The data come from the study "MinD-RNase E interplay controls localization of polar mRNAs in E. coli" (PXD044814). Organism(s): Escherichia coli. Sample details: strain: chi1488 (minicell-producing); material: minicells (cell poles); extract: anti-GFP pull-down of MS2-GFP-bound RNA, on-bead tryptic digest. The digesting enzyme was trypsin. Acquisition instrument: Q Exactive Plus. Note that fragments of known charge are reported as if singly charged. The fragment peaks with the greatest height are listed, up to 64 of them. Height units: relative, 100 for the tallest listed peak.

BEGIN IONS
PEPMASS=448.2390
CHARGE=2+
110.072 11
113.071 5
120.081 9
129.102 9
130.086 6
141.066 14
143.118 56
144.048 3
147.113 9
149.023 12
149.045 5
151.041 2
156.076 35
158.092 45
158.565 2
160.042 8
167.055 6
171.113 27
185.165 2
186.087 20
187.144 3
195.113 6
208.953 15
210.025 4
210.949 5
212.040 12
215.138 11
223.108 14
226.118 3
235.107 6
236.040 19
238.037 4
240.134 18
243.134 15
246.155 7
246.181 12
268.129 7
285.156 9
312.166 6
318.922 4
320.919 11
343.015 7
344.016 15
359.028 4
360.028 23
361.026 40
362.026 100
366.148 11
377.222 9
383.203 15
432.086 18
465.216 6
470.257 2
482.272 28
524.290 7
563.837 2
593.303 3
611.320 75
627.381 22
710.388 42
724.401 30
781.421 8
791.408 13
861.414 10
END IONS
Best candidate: NAVSFMVK
Confidence: 0.99
Mods: none | Precursor error: +0.1 ppm | Intensity explained: 29% | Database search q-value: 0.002 | From protein: Large ribosomal subunit protein uL30 (rpmD, P0AG53) | Residues: 49-56 | Taxon: Escherichia coli | Observed mass: 894.463 Da | Residues whose order the peaks leave open: none
Fragment matches: F immonium at 120.081; y1-H2O at 129.102; y1-NH3 at 130.086; y1 at 147.113; a2 at 158.092; b2 at 186.087; y2 at 246.181; b3-NH3 at 268.129; b3 at 285.156; internal SFM at 366.148; y3 at 377.222; internal VSFM at 465.216; y4 at 524.290; y5 at 611.320; y6 at 710.388; y7 at 781.421